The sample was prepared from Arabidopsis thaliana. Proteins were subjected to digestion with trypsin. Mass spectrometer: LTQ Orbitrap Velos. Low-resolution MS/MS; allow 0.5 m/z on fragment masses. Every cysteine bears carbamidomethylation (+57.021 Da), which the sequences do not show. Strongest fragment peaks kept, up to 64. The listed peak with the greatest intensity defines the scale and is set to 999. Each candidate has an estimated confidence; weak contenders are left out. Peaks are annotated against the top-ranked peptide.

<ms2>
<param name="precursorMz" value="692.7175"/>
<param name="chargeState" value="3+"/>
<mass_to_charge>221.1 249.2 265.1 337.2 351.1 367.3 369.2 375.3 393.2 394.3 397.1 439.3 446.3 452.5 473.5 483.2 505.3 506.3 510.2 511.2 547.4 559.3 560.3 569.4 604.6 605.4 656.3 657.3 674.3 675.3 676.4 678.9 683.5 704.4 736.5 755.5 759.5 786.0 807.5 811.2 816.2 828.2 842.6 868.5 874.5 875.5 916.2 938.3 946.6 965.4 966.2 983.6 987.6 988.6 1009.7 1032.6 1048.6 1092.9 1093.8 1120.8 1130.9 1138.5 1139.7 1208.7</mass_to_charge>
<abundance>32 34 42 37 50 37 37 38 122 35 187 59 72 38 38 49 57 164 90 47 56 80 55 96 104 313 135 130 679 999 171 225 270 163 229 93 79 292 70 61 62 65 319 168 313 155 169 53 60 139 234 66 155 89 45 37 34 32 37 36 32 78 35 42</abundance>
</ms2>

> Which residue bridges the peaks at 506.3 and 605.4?
A gap of 99.1 fits valine (V), residue mass 99.1.

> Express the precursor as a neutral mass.
Evaluating 3 × (m/z − 1.00728) gives 2075.131 Da.

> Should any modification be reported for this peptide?
None to report.

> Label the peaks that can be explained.
375.3: y(3)-H2O | 393.2: y(3) | 394.3: y(3) M+1 | 506.3: y(4) | 547.4: y(9)++ | 569.4: b(5) | 604.6: y(10)++ | 605.4: y(5) | 656.3: a(6) | 704.4: y(6) | 736.5: b(13)++ | 755.5: b(7) | 786.0: b(14)++ | 842.6: b(15)++ | 868.5: b(8) | 916.2: b(16)++ or y(16)-H2O++ | 946.6: y(8) | 965.4: b(17)++ or b(9)-H2O | 1208.7: y(10)

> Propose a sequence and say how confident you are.
LNDLLDALDFNQVVIFVK
Estimated confidence: 0.99

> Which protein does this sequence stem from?
DEAD-box ATP-dependent RNA helicase 56 (RH56, Q9LFN6), residues 279 to 296; number of other genes with the same peptide: 7.

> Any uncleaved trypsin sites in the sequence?
None were missed.